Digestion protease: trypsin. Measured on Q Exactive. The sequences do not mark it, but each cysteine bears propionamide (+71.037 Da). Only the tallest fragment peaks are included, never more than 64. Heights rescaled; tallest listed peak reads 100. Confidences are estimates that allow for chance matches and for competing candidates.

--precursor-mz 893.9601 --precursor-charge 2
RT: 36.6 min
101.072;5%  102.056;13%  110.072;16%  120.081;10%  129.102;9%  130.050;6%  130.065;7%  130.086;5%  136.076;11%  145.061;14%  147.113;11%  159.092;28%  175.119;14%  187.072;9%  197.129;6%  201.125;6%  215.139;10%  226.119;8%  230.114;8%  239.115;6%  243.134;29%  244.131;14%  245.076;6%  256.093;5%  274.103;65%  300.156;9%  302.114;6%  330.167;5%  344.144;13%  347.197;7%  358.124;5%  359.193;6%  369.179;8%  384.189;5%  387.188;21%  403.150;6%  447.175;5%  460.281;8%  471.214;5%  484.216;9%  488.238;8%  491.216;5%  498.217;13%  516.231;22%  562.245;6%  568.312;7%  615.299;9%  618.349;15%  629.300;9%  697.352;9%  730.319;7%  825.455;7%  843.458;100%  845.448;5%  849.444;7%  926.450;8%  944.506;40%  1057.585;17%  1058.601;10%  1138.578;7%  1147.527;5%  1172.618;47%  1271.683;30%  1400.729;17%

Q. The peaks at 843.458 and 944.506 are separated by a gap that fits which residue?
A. The gap equals 101.048 and corresponds to threonine (T), which has a residue mass of 101.048.

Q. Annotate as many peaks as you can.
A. 147.113 is y1+, 347.197 is y3+, 460.281 is y4+, 618.349 is y6+, 843.458 is y8+, 944.506 is y9+, 1057.585 is y10+, 1172.618 is y11+, 1271.683 is y12+, 1400.729 is y13+, 145.061 is b2+, 274.103 is b3+, 387.188 is b4+, 516.231 is b5+, 615.299 is b6+, 129.102 is y1-H2O+, 130.086 is y1-NH3+, 330.167 is y3-NH3+, 825.455 is y8-H2O+, 256.093 is b3-H2O+, 369.179 is b4-H2O+, 498.217 is b5-H2O+, 926.450 is b9-H2O+, 359.193 is a4+, 488.238 is a5+, 187.072 is internal-GE, 197.129 is internal-LT-H2O, 215.139 is internal-LT, 226.119 is internal-PQ, 243.134 is internal-EL, 300.156 is internal-GEL, 344.144 is internal-EVD, 384.189 is internal-TPQG, 568.312 is internal-PQGTLA, 101.072 is Q immonium, 102.056 is E immonium

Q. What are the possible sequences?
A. SGELEVDLTPQGTLAEK
Match probability: 0.99

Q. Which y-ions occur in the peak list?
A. y1, y3, y4, y6, y8, y9, y10, y11, y12 and y13.